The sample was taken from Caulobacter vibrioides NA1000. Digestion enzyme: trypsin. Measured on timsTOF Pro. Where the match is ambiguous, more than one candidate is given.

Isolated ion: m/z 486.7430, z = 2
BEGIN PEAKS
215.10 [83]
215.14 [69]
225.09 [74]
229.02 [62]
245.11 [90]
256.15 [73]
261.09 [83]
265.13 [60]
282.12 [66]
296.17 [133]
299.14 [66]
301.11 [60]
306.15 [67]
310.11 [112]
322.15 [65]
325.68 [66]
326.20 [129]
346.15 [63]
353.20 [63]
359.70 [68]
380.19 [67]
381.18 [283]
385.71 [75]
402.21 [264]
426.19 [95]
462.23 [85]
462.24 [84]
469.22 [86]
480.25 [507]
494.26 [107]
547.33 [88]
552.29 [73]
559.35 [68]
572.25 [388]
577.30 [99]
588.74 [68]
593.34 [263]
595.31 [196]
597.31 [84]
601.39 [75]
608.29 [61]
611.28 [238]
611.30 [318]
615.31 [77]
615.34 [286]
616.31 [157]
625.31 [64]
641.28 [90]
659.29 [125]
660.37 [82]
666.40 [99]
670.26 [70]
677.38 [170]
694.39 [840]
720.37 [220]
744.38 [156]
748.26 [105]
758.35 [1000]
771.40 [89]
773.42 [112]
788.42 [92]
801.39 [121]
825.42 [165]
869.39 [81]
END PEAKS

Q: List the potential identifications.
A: TLVSHGVME
How sure: confident, 99%

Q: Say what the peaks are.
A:
  215.14 b2
  261.09 y2-H2O
  282.12 internal SHG
  381.18 internal VSHG
  572.25 y5
  577.30 b6-H2O
  595.31 b6
  641.28 y6-H2O
  659.29 y6
  694.39 b7
  758.35 y7
  825.42 b8